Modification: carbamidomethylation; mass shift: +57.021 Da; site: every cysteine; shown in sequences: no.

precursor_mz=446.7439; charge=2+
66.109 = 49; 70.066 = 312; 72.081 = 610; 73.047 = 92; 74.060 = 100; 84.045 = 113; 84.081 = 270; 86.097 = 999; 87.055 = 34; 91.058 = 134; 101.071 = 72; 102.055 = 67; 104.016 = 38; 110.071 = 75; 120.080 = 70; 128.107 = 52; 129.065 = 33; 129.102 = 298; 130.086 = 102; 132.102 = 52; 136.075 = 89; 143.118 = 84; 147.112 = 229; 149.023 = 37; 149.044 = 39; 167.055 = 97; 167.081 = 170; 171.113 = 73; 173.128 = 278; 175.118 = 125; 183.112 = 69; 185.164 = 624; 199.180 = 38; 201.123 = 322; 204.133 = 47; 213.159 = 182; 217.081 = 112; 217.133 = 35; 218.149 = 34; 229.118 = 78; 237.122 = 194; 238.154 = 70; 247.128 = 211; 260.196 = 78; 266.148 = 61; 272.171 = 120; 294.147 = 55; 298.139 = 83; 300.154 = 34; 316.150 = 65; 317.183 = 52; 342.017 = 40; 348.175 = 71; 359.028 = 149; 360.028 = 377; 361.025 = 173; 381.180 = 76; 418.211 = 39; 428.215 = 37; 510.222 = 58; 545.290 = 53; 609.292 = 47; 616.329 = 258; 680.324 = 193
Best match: LVAVESM[Oxidation]K (0.99)
Chemical formula: C38H69N9O13S; Calculated mass: 891.4736 Da; Intensity explained: 50%; Source protein: TBC1 domain family member 15 (Tbc1d15, Q9CXF4); Position in protein: 315-322; Neutral mass: 891.473 Da; Stretches of unproven order: L1-V2
Annotation: 86.097 -> immonium L/I, 185.164 -> a2, 72.081 -> immonium V, 129.102 -> y1-H2O, 84.081 -> immonium K-NH3, 616.329 -> y6-CH4SO, 147.112 -> y1, 680.324 -> y6, 213.159 -> b2, 84.045 -> immonium E-H2O, 130.086 -> y1-NH3, 298.139 -> internal-VES-H2O, 381.180 -> y3, 102.055 -> immonium E, 316.150 -> internal-VES, 510.222 -> y4, 294.147 -> y2, 545.290 -> y5-CH4SO, 317.183 -> y3-CH4SO, 609.292 -> y5, 300.154 -> internal-AVE

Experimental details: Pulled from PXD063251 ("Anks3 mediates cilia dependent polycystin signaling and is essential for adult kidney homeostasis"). Sample origin: Mus musculus. The sample: strain: Pkd1 flox/flox; Pax8rtTA; TetOCre; material: primary kidney cell culture; extract: anti-Anks3 immunoprecipitate, 75 kDa gel band. Enzymatic digestion was performed using trypsin. Note that the instrument was Q Exactive Plus.